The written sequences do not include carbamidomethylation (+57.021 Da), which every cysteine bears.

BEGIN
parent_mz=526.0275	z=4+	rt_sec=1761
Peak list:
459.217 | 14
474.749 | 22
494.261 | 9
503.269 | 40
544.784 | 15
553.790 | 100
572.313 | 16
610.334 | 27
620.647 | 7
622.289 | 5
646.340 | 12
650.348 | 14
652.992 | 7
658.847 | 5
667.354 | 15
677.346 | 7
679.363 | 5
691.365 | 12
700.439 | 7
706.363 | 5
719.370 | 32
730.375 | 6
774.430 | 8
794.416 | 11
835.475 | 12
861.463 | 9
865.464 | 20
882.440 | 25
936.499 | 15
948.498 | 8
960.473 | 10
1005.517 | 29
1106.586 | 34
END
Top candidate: SQKDIFYITGSSKEQLEK
Probability: 0.99
Mods: none; Precursor error: +3.3 ppm; Intensity explained: 71%; Backbone bonds with an ion: 10 of 17; Residues the ladder does not order: S1-D4, E14-K18
Explained peaks:
646.340	y5
774.430	y6
861.463	y7
948.498	y8
474.749	y8++
1005.517	y9
503.269	y9++
1106.586	y10
553.790	y10++
610.334	y11++
459.217	b4
572.313	b5
719.370	b6
882.440	b7
494.261	y9-H2O++
544.784	y10-H2O++

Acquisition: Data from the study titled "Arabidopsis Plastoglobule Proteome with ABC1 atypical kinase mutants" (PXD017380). The sample was sourced from Arabidopsis thaliana. Experimental condition: strain: Col-0; time: 2.5 weeks growth; medium: soil, 16 hour photoperiod. The peptides come from proteins digested with trypsin. What were the spectra measured on? Q Exactive.